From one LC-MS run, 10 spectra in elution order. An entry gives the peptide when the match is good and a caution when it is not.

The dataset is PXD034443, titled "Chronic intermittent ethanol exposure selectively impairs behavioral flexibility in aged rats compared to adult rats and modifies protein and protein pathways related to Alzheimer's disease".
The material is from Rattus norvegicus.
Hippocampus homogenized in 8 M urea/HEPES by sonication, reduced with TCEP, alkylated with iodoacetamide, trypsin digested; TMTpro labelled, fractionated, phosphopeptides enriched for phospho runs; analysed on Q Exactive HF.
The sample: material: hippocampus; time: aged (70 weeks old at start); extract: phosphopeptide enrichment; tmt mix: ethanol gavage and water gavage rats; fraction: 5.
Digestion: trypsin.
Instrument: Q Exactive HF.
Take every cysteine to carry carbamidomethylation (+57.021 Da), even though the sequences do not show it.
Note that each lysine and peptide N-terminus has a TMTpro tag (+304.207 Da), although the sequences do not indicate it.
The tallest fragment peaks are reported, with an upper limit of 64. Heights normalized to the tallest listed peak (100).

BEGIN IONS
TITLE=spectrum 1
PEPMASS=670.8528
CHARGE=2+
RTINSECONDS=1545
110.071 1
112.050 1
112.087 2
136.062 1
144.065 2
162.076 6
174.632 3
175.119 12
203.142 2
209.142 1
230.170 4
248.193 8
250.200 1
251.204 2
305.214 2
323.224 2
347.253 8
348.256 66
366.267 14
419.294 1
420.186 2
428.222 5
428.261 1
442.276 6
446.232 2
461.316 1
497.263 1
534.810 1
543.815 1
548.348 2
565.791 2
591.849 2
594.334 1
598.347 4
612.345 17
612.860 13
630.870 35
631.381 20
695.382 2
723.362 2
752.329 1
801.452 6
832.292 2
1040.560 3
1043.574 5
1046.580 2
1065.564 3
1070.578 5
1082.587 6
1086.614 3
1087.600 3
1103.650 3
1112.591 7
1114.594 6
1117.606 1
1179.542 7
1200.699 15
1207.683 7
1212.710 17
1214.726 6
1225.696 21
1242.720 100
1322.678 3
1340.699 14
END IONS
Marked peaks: 175.119 = y1 +R, 428.261 = y4 +GPV, 612.345 = y6 +PS, 461.316 = b1 +R, 548.348 = b2 +S, 594.334 = y6-18, 695.382 = y7-98, 631.381 = b3-98, 534.810 = b8-98^2+, 1340.699 = parent, 112.087 = immonium R-17, 305.214 = tag ion
Plausible peptides:
  RST[+79.9663]PSGPVR, probability 0.90
Backbone bonds with an ion: 5 of 8 | Precursor neutral mass: 1339.691 Da | Order taken from the database: P4-S5, G6-V8

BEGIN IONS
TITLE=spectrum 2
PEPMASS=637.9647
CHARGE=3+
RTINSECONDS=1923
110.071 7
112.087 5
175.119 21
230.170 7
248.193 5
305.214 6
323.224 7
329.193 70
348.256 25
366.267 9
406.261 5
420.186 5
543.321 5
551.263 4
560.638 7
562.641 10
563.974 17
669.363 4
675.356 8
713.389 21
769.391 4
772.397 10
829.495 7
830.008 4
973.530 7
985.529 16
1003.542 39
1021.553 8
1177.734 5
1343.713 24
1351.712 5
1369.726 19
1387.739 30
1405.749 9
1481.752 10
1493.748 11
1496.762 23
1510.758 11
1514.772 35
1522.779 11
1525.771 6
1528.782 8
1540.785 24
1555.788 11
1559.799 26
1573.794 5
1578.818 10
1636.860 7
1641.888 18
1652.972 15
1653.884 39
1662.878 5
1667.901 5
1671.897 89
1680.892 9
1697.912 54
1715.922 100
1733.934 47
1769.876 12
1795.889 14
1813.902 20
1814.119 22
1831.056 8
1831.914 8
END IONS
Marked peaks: 175.119 = y1 +R, 329.193 = y3 +PG, 551.263 = y10^2+, 406.261 = b1 +T, 543.321 = b2 +H, 1003.542 = y10-98, 713.389 = b4-98, 110.071 = immonium H, 112.087 = immonium R-17, 305.214 = tag ion
Plausible peptides:
  THTS[+79.9663]PPRAPSS[+79.9663]PGR, probability 0.65
  THTS[+79.9663]PPRAPS[+79.9663]SPGR, probability 0.10
  THT[+79.9663]SPPRAPSS[+79.9663]PGR, probability 0.10
  something else, probability 0.15
Localization is not certain.
Precursor neutral mass: 1910.872 Da

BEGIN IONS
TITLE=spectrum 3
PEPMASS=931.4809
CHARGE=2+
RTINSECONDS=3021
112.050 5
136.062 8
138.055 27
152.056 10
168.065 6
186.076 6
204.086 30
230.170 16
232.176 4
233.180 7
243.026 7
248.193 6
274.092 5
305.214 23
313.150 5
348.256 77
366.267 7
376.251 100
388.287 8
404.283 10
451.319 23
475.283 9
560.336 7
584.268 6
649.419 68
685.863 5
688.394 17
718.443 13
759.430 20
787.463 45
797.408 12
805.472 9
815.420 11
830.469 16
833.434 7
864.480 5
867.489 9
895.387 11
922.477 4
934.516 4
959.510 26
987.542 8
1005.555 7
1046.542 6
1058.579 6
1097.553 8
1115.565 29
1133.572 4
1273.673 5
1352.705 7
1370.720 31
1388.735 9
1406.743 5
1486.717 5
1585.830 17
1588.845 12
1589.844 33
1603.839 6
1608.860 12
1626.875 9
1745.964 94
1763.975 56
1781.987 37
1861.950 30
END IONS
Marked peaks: 451.319 = y1 +K, 649.419 = y3 +PT, 1486.717 = y11, 376.251 = b1 +A, 560.336 = b3 +PS, 688.394 = b4 +Q, 759.430 = b5 +A, 830.469 = b6 +A, 959.510 = b7 +E, 1046.542 = b8 +S, 718.443 = y4-98, 805.472 = y5-98, 934.516 = y6-98, 1005.555 = y7-98, 1388.735 = y11-98, 1115.565 = b9-98, 348.256 = a1, 922.477 = parent-18^2+, 1861.950 = parent, 313.150 = int PSQ, 584.268 = int PSQAAE, 305.214 = tag ion
Plausible peptides:
  APSQAAESS[+79.9663]PTK, probability 0.99
Backbone bonds with an ion: 9 of 11 | Precursor neutral mass: 1860.947 Da | Order taken from the database: P2-S3, P10-T11

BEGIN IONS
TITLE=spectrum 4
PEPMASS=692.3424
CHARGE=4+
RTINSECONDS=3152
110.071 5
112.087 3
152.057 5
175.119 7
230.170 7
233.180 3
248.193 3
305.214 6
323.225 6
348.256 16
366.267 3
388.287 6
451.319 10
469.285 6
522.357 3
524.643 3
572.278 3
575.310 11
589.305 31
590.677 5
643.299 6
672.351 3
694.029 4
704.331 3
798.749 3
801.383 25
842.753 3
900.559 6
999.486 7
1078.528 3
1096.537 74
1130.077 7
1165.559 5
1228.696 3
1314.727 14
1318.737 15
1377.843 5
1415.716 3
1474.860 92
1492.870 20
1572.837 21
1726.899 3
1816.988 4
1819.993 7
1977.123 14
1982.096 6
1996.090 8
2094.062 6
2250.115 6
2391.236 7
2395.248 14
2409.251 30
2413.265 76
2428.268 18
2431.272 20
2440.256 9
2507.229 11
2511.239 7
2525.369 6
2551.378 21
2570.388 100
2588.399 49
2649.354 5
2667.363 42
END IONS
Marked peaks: 175.119 = y1 +R, 589.305 = y6, 704.331 = y7 +D, 801.383 = y8 +P, 999.486 = y10 +PT, 1096.537 = y11 +P, 2094.062 = y16, 572.278 = y6-17, 1078.528 = y11-18, 1165.559 = y12-98, 1726.899 = y14-98, 1996.090 = y16-98, 575.310 = b3-98, 1572.837 = b8-98, 112.087 = immonium R-17, 305.214 = tag ion
Plausible peptides:
  S[+79.9663]NSLRKES[+79.9663]PPTPDQGAASR, probability 0.85
  SNS[+79.9663]LRKES[+79.9663]PPTPDQGAASR, probability 0.15
Localization is not certain.
Backbone bonds with an ion: 7 of 18 | Precursor neutral mass: 2765.340 Da | Order taken from the database: S1-S3, L4-S8, P10-T11, Q14-S18

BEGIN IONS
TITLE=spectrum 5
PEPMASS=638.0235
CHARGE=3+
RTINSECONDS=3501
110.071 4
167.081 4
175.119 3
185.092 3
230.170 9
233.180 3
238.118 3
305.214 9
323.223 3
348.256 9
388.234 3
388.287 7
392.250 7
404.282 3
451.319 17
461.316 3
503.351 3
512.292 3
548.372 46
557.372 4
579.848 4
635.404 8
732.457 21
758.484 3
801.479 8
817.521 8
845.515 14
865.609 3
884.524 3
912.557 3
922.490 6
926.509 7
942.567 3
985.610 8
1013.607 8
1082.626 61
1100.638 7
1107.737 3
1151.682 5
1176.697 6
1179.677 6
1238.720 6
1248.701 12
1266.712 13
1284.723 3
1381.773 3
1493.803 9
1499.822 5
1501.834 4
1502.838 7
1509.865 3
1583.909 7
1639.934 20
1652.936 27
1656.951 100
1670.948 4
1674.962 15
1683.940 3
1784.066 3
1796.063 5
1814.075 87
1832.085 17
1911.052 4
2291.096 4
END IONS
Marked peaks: 451.319 = y1 +K, 548.372 = y2 +P, 635.404 = y3 +S, 732.457 = y4 +P, 461.316 = b1 +R, 758.484 = b4 +LPS, 845.515 = b5 +S, 942.567 = b6 +P, 1013.607 = b7 +A, 801.479 = y5-98, 557.372 = b2-17, 1082.626 = b8-98, 1179.677 = b9-98, 1266.712 = b10-98, 817.521 = a5, 985.610 = a7, 305.214 = tag ion
Plausible peptides:
  RLPSSPAS[+79.9663]PSPK, probability 0.99
Backbone bonds with an ion: 9 of 11 | Precursor neutral mass: 1911.049 Da | Order taken from the database: L2-S4

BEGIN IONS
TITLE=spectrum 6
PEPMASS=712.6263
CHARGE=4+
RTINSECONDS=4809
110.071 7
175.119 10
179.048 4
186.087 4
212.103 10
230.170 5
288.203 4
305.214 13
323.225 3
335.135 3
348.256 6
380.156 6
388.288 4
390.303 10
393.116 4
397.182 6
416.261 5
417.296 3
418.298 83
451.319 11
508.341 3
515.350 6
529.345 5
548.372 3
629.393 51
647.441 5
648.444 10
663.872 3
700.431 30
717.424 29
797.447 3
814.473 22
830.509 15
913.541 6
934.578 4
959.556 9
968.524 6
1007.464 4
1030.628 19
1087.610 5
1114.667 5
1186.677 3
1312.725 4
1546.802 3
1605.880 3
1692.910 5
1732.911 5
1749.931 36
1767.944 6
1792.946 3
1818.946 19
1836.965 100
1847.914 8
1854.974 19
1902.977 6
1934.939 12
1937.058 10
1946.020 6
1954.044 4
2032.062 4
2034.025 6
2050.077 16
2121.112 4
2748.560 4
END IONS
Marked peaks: 175.119 = y1 +R, 288.203 = y2 +I, 416.261 = y3 +Q, 529.345 = y4 +I, 717.424 = y6 +ST, 830.509 = y7 +L, 959.556 = y8 +E, 1087.610 = y9 +Q, 1186.677 = y10 +V, 1847.914 = y16, 1934.939 = y17 +S, 2034.025 = y18 +V, 418.298 = b1 +I, 515.350 = b2 +P, 629.393 = b3 +N, 700.431 = b4 +A, 814.473 = b5 +N, 913.541 = b6 +V, 1312.725 = y12-98, 1605.880 = y14-98, 1692.910 = y15-98, 1749.931 = y16-98, 1836.965 = y17-98, 968.524 = y18-98^2+, 2050.077 = y19-98, 2121.112 = y20-98, 797.447 = b5-17, 390.303 = a1, 186.087 = int NA, 212.103 = int PN, 397.182 = int PNAN, 110.071 = immonium H, 305.214 = tag ion
Plausible peptides:
  IPNANVSGSHRGS[+79.9663]VQELSTIQIR, probability 0.80
  IPNANVSGS[+79.9663]HRGSVQELSTIQIR, probability 0.15
Localization is not certain.
Precursor neutral mass: 2846.476 Da

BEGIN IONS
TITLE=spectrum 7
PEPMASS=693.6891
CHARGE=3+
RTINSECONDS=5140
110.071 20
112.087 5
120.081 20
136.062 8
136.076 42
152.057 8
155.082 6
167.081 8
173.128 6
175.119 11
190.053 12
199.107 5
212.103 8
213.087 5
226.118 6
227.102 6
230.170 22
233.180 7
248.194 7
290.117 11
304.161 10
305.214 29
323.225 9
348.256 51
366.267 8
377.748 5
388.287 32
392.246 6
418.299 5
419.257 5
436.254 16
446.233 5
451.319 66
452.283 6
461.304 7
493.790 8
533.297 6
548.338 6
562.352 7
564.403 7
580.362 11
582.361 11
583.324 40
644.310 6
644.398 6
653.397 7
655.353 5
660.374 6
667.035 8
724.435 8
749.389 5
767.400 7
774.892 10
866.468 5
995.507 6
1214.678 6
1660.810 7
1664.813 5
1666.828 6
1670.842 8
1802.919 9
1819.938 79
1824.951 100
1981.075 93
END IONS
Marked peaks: 451.319 = y1 +K, 377.748 = y3^2+ +FR, 1660.810 = y10, 419.257 = b1 +N, 533.297 = b2 +N, 767.400 = b4 +FS, 866.468 = b5 +V, 995.507 = b6 +E, 493.790 = y5-98^2+, 1214.678 = y7-98, 749.389 = b4-18, 112.087 = immonium R-17, 120.081 = immonium F, 136.076 = immonium Y, 305.214 = tag ion
Plausible peptides:
  NNFSVEYS[+79.9663]FRK, probability 0.95
Backbone bonds with an ion: 7 of 10 | Precursor neutral mass: 2078.045 Da | Order taken from the database: F3-S4, Y7-S8, F9-R10

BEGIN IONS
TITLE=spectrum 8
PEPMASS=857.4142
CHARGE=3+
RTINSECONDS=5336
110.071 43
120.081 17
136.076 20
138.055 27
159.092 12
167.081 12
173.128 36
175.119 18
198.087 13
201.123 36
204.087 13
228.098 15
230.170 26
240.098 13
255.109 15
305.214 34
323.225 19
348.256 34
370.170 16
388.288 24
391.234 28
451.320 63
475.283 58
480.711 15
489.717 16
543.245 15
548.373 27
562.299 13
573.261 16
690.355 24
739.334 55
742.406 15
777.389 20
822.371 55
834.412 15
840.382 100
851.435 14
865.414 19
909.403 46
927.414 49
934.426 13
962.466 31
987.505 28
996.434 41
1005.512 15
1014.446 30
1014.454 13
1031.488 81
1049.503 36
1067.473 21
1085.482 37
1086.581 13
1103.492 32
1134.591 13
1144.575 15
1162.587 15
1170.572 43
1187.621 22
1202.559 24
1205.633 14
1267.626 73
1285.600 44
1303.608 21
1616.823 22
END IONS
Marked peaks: 1170.572 = y12, 1267.626 = y13 +P, 573.261 = b2 +TS[+79.9663], 1103.492 = b8, 1202.559 = b9 +V, 1303.608 = b10 +T, 201.123 = y2-18, 475.283 = b2-98, 739.334 = b4-18, 840.382 = b5-18, 927.414 = b6-18, 1014.446 = b7-18, 1005.512 = b8-98, 1085.482 = b8-18, 1205.633 = b10-98, 1285.600 = b10-18, 391.234 = int PPPV, 562.299 = int PPPVGN, 305.214 = tag ion
Plausible peptides:
  TS[+79.9663]PSTSSAVTPPPVGNQSGQSIS, probability 0.60
  something else, probability 0.40
Precursor neutral mass: 2569.221 Da

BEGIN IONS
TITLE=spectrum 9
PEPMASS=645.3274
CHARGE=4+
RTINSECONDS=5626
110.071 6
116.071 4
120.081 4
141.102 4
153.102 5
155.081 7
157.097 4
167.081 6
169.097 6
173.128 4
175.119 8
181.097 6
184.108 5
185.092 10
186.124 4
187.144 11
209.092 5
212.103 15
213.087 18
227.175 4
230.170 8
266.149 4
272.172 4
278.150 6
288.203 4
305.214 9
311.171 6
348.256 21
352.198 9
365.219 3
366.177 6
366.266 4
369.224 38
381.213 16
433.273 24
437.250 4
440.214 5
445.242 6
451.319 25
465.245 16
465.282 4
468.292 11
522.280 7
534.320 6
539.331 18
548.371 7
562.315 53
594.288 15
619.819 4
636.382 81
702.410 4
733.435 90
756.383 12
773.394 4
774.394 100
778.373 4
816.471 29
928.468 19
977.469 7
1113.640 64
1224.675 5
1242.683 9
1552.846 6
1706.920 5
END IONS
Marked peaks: 175.119 = y1 +R, 272.172 = y2 +P, 369.224 = y3 +P, 468.292 = y4 +V, 539.331 = y5 +A, 636.382 = y6 +P, 733.435 = y7 +P, 433.273 = b1 +Q, 562.315 = b2 +E, 774.394 = b4 +PD, 928.468 = b6 +PG, 352.198 = y3-17, 816.471 = y8-98, 465.282 = y9-98^2+, 1113.640 = y11-98, 1242.683 = y12-98, 1552.846 = y15-98, 1706.920 = y17-98, 756.383 = b4-18, 534.320 = a2, 141.102 = int PA-28, 155.081 = int PG, 157.097 = int PS-28, 167.081 = int PS-18, 169.097 = int PA, 184.108 = int PN-28, 185.092 = int PS, 212.103 = int PN, 213.087 = int PD, 266.149 = int PPA, 311.171 = int PNV, 365.219 = int PPAV, 366.177 = int PGPN, 440.214 = int PNVE, 465.245 = int PGPNV, 594.288 = int PGPNVE, 305.214 = tag ion
Plausible peptides:
  QEPDPGPNVEPSIT[+79.9663]PPAVPPR, probability 0.98
Backbone bonds with an ion: 11 of 20 | Precursor neutral mass: 2577.280 Da | Order taken from the database: P3-D4, P5-G6, P7-T14

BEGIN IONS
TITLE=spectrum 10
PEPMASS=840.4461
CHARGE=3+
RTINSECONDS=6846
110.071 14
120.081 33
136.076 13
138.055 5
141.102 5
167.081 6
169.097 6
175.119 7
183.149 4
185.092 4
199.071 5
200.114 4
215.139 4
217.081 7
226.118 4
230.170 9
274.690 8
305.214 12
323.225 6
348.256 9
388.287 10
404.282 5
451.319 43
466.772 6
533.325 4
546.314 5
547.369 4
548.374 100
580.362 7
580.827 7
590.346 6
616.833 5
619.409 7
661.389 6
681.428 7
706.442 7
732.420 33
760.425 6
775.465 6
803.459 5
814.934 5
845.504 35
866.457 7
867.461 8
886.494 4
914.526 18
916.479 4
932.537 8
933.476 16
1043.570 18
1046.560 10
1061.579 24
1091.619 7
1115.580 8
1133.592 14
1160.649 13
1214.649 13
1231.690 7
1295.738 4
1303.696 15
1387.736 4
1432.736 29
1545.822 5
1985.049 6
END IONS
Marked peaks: 451.319 = y1 +K, 548.374 = y2 +P, 274.690 = y2^2+, 619.409 = y3 +A, 706.442 = y4 +S, 404.282 = b1 +V, 533.325 = b2 +E, 661.389 = b3 +Q, 732.420 = b4 +A, 845.504 = b5 +L, 932.537 = b6 +S, 1061.579 = b7 +E, 1160.649 = b8 +V, 1231.690 = b9 +A, 775.465 = y5-98, 914.526 = b6-18, 1043.570 = b7-18, 1214.649 = b9-17, 1387.736 = b11-18, 141.102 = int AP-28, 169.097 = int AP, 199.071 = int SE-18, 217.081 = int SE, 305.214 = tag ion
Plausible peptides:
  VEQALSEVASSLQS[+79.9663]SAPK, probability 0.65
  VEQALSEVASS[+79.9663]LQSSAPK, probability 0.15
  VEQALSEVAS[+79.9663]SLQSSAPK, probability 0.10
Localization is not certain.
Precursor neutral mass: 2518.316 Da